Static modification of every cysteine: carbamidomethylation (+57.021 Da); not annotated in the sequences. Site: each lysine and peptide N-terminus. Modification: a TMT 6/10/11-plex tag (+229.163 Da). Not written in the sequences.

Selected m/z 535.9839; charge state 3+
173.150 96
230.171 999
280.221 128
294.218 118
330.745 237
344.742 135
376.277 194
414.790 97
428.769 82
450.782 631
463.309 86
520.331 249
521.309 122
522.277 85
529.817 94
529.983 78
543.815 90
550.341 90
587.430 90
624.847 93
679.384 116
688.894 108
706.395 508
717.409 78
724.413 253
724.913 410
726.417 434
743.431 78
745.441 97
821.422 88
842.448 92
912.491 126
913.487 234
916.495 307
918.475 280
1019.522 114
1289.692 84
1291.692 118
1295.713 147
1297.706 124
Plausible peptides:
* KTPN[Deamidated]GEGSK	very high
Modified residues: deamidation on N4 | Molecular formula: C61[13C]12H123N14[15N]3O22 | Monoisotopic mass: 1604.9342 Da | Precursor mass error: -2.7 ppm | Cleavages seen: 7 of 8 | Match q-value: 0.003 | Precursor neutral mass: 1604.930 Da
Fragment matches: {"230.171": "whole tag", "294.218": "b1²⁺", "344.742": "b2²⁺", "376.277": "y1", "450.782": "b4²⁺", "463.309": "y2", "520.331": "y3", "529.983": "prec-H2O³⁺", "543.815": "b6²⁺", "587.430": "b1", "706.395": "y5", "821.422": "y6", "918.475": "y7", "1019.522": "y8"}

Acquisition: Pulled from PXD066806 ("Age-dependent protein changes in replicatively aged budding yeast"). The specimen is from Saccharomyces cerevisiae. Conditions of this sample: strain: BY4743 (diploid); material: isolated nuclei. Enzyme used for proteolysis: trypsin. Tandem mass spectra were obtained on Q Exactive.